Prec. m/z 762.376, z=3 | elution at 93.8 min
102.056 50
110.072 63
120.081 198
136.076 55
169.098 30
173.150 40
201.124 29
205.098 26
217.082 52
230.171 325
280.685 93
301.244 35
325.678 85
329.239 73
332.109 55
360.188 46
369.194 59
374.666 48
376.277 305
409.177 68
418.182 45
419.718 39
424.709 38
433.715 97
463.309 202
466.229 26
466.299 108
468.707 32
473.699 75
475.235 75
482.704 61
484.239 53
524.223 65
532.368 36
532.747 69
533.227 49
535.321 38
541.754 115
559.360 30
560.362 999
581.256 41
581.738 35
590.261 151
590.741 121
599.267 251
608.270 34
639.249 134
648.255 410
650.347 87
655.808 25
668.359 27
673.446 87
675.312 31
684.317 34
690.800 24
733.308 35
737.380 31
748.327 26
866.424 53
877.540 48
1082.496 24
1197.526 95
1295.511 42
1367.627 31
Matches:
1. [TMT6plex]-VHS[Phospho]DSETDDIGFIPSK[TMT6plex]: 98%
Mods: a TMT 6/10/11-plex tag on the N-terminus, phosphorylation on S3 and a TMT 6/10/11-plex tag on K16
Chemical formula: C91[13C]8H156N21[15N]2O36P
From protein: Disks large homolog 4 (Dlg4, Q62108)
Location: 476-491
Precursor neutral mass: 2284.106 Da
Residues the ladder does not order: S3-D4
Annotated peaks: 102.056 (immonium E); 110.072 (immonium H); 120.081 (immonium F); 205.098 (internal GF); 217.082 (internal SE); 230.171 (tag ion); 280.685 (y(3)++); 301.244 (a(1)); 325.678 (b(4)-H3PO4++); 329.239 (b(1)); 332.109 (internal DSE); 369.194 (b(5)-H3PO4++); 374.666 (b(4)++); 376.277 (y(1)); 409.177 (b(5)-H2O++); 418.182 (b(5)++); 433.715 (b(6)-H3PO4++); 463.309 (y(2)); 466.299 (b(2)); 473.699 (b(6)-H2O++); 482.704 (b(6)++); 484.239 (b(7)-H3PO4++); 524.223 (b(7)-H2O++); 533.227 (b(7)++); 535.321 (b(3)-H3PO4); 541.754 (b(8)-H3PO4++); 560.362 (y(3)); 581.738 (b(8)-H2O++); 590.741 (b(8)++); 599.267 (b(9)-H3PO4++); 639.249 (b(9)-H2O++); 648.255 (b(9)++); 650.347 (b(4)-H3PO4); 655.808 (b(10)-H3PO4++); 673.446 (y(4)); 684.317 (b(11)-H3PO4++); 733.308 (b(11)++); 737.380 (b(5)-H3PO4); 748.327 (b(4)); 866.424 (b(6)-H3PO4); 877.540 (y(6)); 1082.496 (b(8)-H3PO4); 1197.526 (b(9)-H3PO4); 1295.511 (b(9)); 1367.627 (b(11)-H3PO4)

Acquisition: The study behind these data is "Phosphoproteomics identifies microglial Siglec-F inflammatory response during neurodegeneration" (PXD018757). This one is from Mus musculus. Urea lysis, trypsin digestion, TMT 6/10-plex labelling, pTyr IP plus IMAC, pSer/pThr motif IP, high-pH fractionation, Fe-NTA; nanoLC-MS/MS on Q Exactive Plus/HF-X Orbitrap, HCD. Recorded for this sample: method: TMT labelled, phosphopeptide enrichment, LC-MS/MS. Digestion protease: trypsin. Ion dissociation was performed by HCD.